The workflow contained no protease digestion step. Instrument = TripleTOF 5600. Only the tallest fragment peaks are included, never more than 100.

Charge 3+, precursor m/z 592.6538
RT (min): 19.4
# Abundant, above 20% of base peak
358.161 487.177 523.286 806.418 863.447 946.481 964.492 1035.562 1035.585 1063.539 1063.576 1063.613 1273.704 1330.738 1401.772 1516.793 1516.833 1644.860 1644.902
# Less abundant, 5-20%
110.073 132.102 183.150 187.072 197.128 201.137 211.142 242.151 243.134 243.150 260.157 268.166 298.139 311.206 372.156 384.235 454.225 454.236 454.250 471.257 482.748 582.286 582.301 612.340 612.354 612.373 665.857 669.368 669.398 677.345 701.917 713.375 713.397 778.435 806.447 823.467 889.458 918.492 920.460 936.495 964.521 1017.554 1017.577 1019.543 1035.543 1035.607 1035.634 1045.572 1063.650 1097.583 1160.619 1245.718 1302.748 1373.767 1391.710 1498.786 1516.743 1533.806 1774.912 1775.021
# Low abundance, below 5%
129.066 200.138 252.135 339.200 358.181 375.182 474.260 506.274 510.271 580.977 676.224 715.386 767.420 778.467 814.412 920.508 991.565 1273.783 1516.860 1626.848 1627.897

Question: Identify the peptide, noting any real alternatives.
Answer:
1. NIRLDGHGTVPLGADQI [near certain]

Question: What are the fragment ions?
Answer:
b14+	1401.772
b10+	1063.576
b16+	1644.860
b9-H2O+	946.481
b12+	1273.704
b13+	1330.738
b15+	1516.793
a10+	1035.562
b9+	964.492
y3-NH3+	358.161
b7+	806.418
b8+	863.447
b10-H2O++	523.286
y2-NH3+	243.134
b6+	669.368
y2-H2O+	242.151
a7+	778.435
b5+	612.340
int(PLG)	268.166
y1+	132.102
b13++	665.857
b11+	1160.619
int(VP)	197.128
b9++	482.748
y7+	713.375
int(PL-CO)	183.150
b10-H2O+	1045.572
a14+	1373.767
immonium H	110.073
int(PLGADQ)	582.286
a9+	936.495
b15-H2O+	1498.786
y2+	260.157
int(PL)	211.142
int(AD)	187.072
b3+	384.235
int(GA)	129.066
b16-NH3++	814.412
y3+	375.182
int(PLGA)	339.200
b16-H2O+	1626.848
a2+	200.138

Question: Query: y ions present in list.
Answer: y1, y2, y3 and y7.

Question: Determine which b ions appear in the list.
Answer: b3, b5, b6, b7, b8, b9, b10, b11, b12, b13, b14, b15 and b16.

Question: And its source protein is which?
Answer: Phospholipid-transporting ATPase IA (ATP8A1, Q9Y2Q0), residues 234 to 250.